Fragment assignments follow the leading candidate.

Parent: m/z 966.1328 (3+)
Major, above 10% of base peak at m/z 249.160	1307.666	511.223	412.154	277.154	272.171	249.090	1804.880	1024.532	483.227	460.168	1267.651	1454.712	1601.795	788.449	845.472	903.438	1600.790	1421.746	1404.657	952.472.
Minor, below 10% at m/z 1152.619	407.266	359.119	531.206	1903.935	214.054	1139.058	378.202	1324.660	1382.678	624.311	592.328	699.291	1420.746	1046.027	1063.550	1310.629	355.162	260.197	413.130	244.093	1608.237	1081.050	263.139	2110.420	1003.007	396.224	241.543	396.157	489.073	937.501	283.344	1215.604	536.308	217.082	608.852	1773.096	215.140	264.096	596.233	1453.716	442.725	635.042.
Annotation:
260.197 y2 +LK
407.266 y3 +F
536.308 y4 +E
937.501 y8
1024.532 y9 +S
1152.619 y10 +K
1267.651 y11 +D
1382.678 y12 +D
1453.716 y13 +A
1600.790 y14 +F
1804.880 y16 +GF
1903.935 y17 +V
952.472 y17^2+
1081.050 y20^2+ +ASV
1310.629 y24^2+
277.154 b2 +YI
378.202 b3 +T
249.160 a2
359.119 int. DQD
460.168 int. TDQD
1601.795 y14 M+1
Putative IDs: {"YITDQDASVVGFFADDKSTAQTEFLK": "confident, 99%"}
Modifications: none
Monoisotopic mass: 2895.3814 Da
Error: -1.7 ppm
Intensity explained: 40%
Backbone bonds with an ion: 15 of 25
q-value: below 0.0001
Observed mass: 2895.377 Da
Residues whose order the peaks leave open: Y1-I2, D4-D6, A7-V9, G11-F12, T19-T22, L25-K26

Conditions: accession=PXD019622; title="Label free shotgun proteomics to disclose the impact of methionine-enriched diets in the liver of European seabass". This sample is of Dicentrarchus labrax origin. Recorded for this sample: material: liver; time: 85 days of feeding. Protease: trypsin. Measured on Q Exactive.